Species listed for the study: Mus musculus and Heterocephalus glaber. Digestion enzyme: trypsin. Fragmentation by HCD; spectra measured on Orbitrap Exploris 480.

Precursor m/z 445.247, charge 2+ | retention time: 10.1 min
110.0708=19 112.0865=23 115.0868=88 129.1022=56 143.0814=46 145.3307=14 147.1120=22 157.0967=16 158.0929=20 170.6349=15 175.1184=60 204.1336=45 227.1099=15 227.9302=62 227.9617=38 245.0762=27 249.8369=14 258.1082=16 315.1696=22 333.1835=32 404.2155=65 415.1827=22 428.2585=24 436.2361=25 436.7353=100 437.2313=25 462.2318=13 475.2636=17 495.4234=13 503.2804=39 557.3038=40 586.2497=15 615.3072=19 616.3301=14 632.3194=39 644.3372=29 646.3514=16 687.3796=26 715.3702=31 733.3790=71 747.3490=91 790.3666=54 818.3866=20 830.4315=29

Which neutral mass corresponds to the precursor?
Applying (m/z − 1.00728) × 2 yields 888.479 Da.

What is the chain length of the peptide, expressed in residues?
8 amino acid residues.

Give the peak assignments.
{"precursor-NH3++": 436.7353, "y7": 733.3790, "y1": 175.1184, "b5": 557.3038, "y3": 333.1835, "b7": 715.3702, "b6": 644.3372, "a7": 687.3796, "precursor-H2O++": 436.2361, "b4": 428.2585, "imm(R-NH3)": 112.0865, "y6-NH3++": 315.1696, "y1-NH3": 158.0929, "y6": 646.3514, "b2-NH3": 227.1099, "y4": 462.2318}

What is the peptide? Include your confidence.
RSALESAR 99%
Probably co-isolated: AADEVAEGK [z=2] - b2 143.0814, y1 147.1120, y2 204.1336, b3 258.1082, y4 404.2155, y5 503.2804, y6 632.3194, y7 747.3490, y8 818.3866